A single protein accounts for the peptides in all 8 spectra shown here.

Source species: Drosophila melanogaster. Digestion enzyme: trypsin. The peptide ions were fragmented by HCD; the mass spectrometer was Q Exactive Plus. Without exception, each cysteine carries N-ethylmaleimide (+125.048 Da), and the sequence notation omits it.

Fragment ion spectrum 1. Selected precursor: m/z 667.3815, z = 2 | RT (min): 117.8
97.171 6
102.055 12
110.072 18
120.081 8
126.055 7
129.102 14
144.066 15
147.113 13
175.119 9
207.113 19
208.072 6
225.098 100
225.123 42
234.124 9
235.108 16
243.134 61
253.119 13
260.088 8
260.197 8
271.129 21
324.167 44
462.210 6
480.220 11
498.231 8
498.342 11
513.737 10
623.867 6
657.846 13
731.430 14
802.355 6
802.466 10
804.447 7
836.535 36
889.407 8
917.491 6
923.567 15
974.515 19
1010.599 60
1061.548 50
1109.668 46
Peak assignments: 175.119 = y1+; 498.342 = y4+; 836.535 = y7+; 923.567 = y8+; 1010.599 = y9+; 1109.668 = y10+; 623.867 = y11++; 225.098 = b2+; 324.167 = b3+; 498.231 = b5+; 480.220 = b5-H2O+; 110.072 = H immonium
Putative peptide: SHVSSPQLPLLR, probability 99%

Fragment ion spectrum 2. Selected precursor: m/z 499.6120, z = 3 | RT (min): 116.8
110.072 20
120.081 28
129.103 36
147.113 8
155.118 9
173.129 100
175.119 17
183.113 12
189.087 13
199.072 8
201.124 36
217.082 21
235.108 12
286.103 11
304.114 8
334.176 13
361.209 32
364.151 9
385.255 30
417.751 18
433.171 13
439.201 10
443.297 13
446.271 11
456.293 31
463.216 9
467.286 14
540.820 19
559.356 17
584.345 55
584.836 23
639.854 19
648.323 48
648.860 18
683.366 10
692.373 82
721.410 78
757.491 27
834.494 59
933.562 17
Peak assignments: 175.119 = y1+; 385.255 = y3+; 456.293 = y4+; 721.410 = y6+; 361.209 = y6++; 834.494 = y7+; 417.751 = y7++; 933.562 = y8+; 467.286 = y8++; 540.820 = y9++; 648.860 = y11++; 692.373 = y12++; 201.124 = b2+; 639.854 = y11-H2O++; 683.366 = y12-H2O++; 183.113 = b2-H2O+; 173.129 = a2+; 189.087 = SE-CO internal; 199.072 = SE-H2O internal; 217.082 = SE internal; 235.108 = SF internal; 286.103 = SES-H2O internal; 304.114 = SES internal; 334.176 = SFV internal; 364.151 = ESF internal; 463.216 = ESFV internal; 110.072 = H immonium; 120.081 = F immonium
Putative peptide: LSESFVIHQAPIR, probability 99%

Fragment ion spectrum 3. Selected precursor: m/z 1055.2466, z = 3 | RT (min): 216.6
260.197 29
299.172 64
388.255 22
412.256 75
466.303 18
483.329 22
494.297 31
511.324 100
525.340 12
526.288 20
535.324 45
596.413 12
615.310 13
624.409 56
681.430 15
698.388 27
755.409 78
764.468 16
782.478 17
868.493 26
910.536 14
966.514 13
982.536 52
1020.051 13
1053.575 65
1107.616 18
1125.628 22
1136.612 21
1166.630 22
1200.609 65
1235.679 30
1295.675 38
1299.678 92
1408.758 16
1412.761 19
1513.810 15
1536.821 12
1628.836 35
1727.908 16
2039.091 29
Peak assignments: 260.197 = y2+; 388.255 = y3+; 535.324 = y4+; 698.388 = y5+; 755.409 = y6+; 868.493 = y7+; 982.536 = y8+; 1053.575 = y9+; 1200.609 = y10+; 1299.678 = y11+; 1412.761 = y12+; 1513.810 = y13+; 1628.836 = y14+; 1727.908 = y15+; 2039.091 = y18+; 1020.051 = y18++; 299.172 = b3+; 412.256 = b4+; 511.324 = b5+; 624.409 = b6+; 681.430 = b7+; 782.478 = b8+; 910.536 = b9+; 1125.628 = b11+; 1136.612 = y10-CH4SO+; 1235.679 = y11-CH4SO+; 494.297 = b5-NH3+; 764.468 = b8-H2O+; 1107.616 = b11-H2O+; 483.329 = a5+; 596.413 = a6+; 526.288 = PTLVD internal
Putative peptide: GLQLVLGTQSQPTLVDTIVM(+15.99)ANLGYFQLK, probability 90%

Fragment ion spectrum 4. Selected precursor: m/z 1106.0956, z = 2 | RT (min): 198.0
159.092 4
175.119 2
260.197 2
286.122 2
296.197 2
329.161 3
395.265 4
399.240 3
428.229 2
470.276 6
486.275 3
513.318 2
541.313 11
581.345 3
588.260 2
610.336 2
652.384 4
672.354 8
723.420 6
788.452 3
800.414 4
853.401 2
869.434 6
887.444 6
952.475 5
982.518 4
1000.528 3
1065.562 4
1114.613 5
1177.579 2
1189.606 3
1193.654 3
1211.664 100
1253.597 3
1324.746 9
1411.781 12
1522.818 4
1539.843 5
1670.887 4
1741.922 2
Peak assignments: 260.197 = y2+; 788.452 = y7+; 1114.613 = y10+; 1211.664 = y11+; 1324.746 = y12+; 1411.781 = y13+; 1539.843 = y14+; 1670.887 = y15+; 1741.922 = y16+; 399.240 = b3+; 470.276 = b4+; 541.313 = b5+; 672.354 = b6+; 800.414 = b7+; 887.444 = b8+; 1000.528 = b9+; 1193.654 = y11-H2O+; 1522.818 = y14-NH3+; 869.434 = b8-H2O+; 982.518 = b9-H2O+; 513.318 = a5+; 329.161 = WAA internal; 428.229 = VWAA internal; 159.092 = W immonium
Putative peptide: LVWAAMQSLPPTQATEQVLK, probability 99%

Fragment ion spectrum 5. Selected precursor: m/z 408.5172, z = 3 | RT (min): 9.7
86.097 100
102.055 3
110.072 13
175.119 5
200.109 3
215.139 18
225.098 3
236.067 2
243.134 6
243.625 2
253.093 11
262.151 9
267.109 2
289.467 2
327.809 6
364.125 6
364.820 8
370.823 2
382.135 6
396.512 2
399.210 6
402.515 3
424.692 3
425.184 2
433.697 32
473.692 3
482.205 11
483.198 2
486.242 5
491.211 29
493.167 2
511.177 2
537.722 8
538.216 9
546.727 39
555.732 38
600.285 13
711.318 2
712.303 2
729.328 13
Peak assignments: 175.119 = y1+; 262.151 = y2+; 399.210 = y3+; 200.109 = y3++; 486.242 = y4+; 243.625 = y4++; 600.285 = y5+; 729.328 = y6+; 433.697 = y7++; 289.467 = y7+++; 491.211 = y8++; 327.809 = y8+++; 555.732 = y9++; 370.823 = y9+++; 243.134 = b2+; 711.318 = y6-H2O+; 712.303 = y6-NH3+; 424.692 = y7-H2O++; 425.184 = y7-NH3++; 482.205 = y8-H2O++; 546.727 = y9-H2O++; 215.139 = a2+; 402.515 = prec-H2O+++; 225.098 = SH internal; 253.093 = DH internal; 267.109 = HE internal; 364.125 = EDH-H2O internal; 382.135 = EDH internal; 511.177 = EDHE internal; 86.097 = L/I immonium; 102.055 = E immonium; 110.072 = H immonium
Putative peptide: IEDHENSHSR, probability 99%

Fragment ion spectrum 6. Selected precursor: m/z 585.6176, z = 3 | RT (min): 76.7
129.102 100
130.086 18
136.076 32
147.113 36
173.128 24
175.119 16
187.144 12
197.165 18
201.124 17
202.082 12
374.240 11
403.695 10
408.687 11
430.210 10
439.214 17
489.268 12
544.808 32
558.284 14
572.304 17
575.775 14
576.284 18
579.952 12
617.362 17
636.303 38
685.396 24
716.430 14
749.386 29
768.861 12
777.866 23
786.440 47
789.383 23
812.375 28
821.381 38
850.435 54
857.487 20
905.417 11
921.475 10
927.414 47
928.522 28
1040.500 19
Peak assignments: 147.113 = y1+; 374.240 = y3+; 489.268 = y4+; 636.303 = y5+; 749.386 = y6+; 850.435 = y7+; 921.475 = y8+; 777.866 = y13++; 821.381 = y14++; 201.124 = b2+; 905.417 = b8+; 129.102 = y1-H2O+; 130.086 = y1-NH3+; 572.304 = y5-CH4SO+; 786.440 = y7-CH4SO+; 768.861 = y13-H2O++; 789.383 = y14-CH4SO++; 812.375 = y14-H2O++; 408.687 = b7-H2O++; 173.128 = a2+; 202.082 = SN internal
Putative peptide: LSNRDM(+15.99)TATLM(+15.99)DNLK, probability 99%

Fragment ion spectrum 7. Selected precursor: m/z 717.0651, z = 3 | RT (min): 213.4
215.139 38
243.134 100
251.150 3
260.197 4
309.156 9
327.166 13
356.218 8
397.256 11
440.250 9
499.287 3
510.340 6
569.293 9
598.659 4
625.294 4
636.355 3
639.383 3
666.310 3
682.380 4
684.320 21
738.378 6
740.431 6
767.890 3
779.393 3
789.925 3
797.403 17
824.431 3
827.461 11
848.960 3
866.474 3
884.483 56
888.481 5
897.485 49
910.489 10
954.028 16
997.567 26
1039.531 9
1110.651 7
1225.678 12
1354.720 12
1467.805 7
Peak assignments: 260.197 = y2+; 397.256 = y3+; 510.340 = y4+; 639.383 = y5+; 740.431 = y6+; 827.461 = y7+; 884.483 = y8+; 997.567 = y9+; 499.287 = y9++; 1110.651 = y10+; 1225.678 = y11+; 1354.720 = y12+; 1467.805 = y13+; 848.960 = y15++; 897.485 = y16++; 598.659 = y16+++; 954.028 = y17++; 636.355 = y17+++; 243.134 = b2+; 356.218 = b3+; 682.380 = b6+; 1039.531 = b9+; 866.474 = y8-H2O+; 789.925 = y14-NH3++; 888.481 = y16-H2O++; 215.139 = a2+; 251.150 = LH internal; 309.156 = PTQ-H2O internal; 327.166 = PTQ internal; 440.250 = IPTQ internal; 569.293 = PTQLE internal; 684.320 = PTQLED internal
Putative peptide: IEIPTQLEDILGSTELHLK, probability 99%

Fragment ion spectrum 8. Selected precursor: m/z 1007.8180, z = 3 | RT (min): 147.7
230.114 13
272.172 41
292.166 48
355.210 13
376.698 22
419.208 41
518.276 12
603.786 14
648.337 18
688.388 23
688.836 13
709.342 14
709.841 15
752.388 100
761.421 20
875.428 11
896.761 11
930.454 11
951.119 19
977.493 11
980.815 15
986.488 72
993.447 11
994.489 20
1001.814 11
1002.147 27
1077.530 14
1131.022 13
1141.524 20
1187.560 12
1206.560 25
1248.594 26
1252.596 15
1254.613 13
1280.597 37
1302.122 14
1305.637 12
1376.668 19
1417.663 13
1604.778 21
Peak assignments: 272.172 = y2+; 419.208 = y3+; 518.276 = y4+; 752.388 = y6+; 376.698 = y6++; 994.489 = y8+; 1141.524 = y9+; 1254.613 = y10+; 1417.663 = y11+; 709.342 = y11++; 1131.022 = y19++; 1187.560 = y20++; 1280.597 = y22++; 896.761 = y23+++; 951.119 = y24+++; 648.337 = b6+; 761.421 = b7+; 977.493 = b9+; 1206.560 = b11+; 603.786 = b11++; 1305.637 = b12+; 1376.668 = b13+; 688.836 = b13++; 1604.778 = b15+; 1252.596 = b22++; 1302.122 = b23++; 355.210 = y3-CH4SO+; 688.388 = y6-CH4SO+; 1077.530 = y9-CH4SO+; 1248.594 = y22-CH4SO++; 875.428 = b16-H2O++; 986.488 = prec-CH4SO+++; 1001.814 = prec-H2O+++; 1002.147 = prec-NH3+++; 292.166 = YK internal; 709.841 = y11++ M+1
Putative peptide: AVYKGELTDNDVAIDYLM(+15.99)NQPHVM(+15.99)PR, probability 99%

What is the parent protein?
UDP-glucose:glycoprotein glucosyltransferase (Uggt, Q09332).